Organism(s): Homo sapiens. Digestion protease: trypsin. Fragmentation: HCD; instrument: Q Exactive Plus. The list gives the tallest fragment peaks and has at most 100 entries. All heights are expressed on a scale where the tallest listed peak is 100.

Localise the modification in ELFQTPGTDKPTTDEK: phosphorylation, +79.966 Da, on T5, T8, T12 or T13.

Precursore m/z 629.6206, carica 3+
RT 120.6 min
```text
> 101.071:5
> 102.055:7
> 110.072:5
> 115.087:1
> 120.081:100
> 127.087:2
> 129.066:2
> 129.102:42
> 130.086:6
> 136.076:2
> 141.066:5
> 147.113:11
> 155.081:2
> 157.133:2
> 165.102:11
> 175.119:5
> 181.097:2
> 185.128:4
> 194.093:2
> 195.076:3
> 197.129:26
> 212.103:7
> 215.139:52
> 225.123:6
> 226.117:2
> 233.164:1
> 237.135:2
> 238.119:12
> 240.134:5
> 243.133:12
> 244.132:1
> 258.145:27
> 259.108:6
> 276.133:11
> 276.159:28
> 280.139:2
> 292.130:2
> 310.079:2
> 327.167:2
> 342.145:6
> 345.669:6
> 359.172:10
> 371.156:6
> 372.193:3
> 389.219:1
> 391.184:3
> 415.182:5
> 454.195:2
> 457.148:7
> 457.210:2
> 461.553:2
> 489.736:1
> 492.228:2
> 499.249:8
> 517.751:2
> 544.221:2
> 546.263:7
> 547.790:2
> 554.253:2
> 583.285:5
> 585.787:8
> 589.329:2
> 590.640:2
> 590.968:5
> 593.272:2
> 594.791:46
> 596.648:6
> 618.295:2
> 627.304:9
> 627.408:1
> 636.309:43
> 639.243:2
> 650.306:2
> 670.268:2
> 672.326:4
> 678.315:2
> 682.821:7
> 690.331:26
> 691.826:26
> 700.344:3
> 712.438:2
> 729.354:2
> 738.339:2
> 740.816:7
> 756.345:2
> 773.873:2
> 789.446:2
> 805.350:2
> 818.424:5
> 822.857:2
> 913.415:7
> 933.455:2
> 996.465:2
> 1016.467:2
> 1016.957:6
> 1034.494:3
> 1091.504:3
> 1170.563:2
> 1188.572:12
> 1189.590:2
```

Placement on T5 fits y10^2 at 546.263, y11^2 at 594.791 and y11 at 1188.572; placement on T8 does not. A fit to y11^2 at 594.791, y6 at 690.331 and y11 at 1188.572 is obtained with T5 and not with T12. A fit to y11^2 at 594.791, y6 at 690.331 and y11 at 1188.572 is obtained with T5 and not with T13. The peptide is ELFQT[+79.9663]PGTDKPTTDEK, with the modification on T5.

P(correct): 0.99
Explained peaks:
mz,ion
101.071,Q immonium
102.055,a1
120.081,F immonium
127.087,PG-CO internal
129.102,y1-H2O
130.086,y1-NH3
147.113,y1
155.081,PG internal
215.139,a2
225.123,b2-H2O
243.133,b2
258.145,y2-H2O
276.133,FQ internal
276.159,y2
310.079,QT[+79.9663] internal
345.669,y6^2
371.156,PGTD internal
372.193,b3-H2O
389.219,LFQ internal
391.184,y3
415.182,PTTD internal
457.148,FQT[+79.9663] internal
492.228,y4
499.249,PGTDK internal
517.751,y9^2
544.221,PTTDE internal
546.263,y10^2
585.787,y11-H2O^2
593.272,y5
594.791,y11^2
636.309,y12-H3PO4^2
672.326,y6-H2O
690.331,y6
700.344,y13-H3PO4^2
740.816,y13-NH3^2
773.873,y14-H3PO4^2
818.424,y7
822.857,y14^2
933.455,y8
1034.494,y9
1091.504,y10
1170.563,y11-H2O
1188.572,y11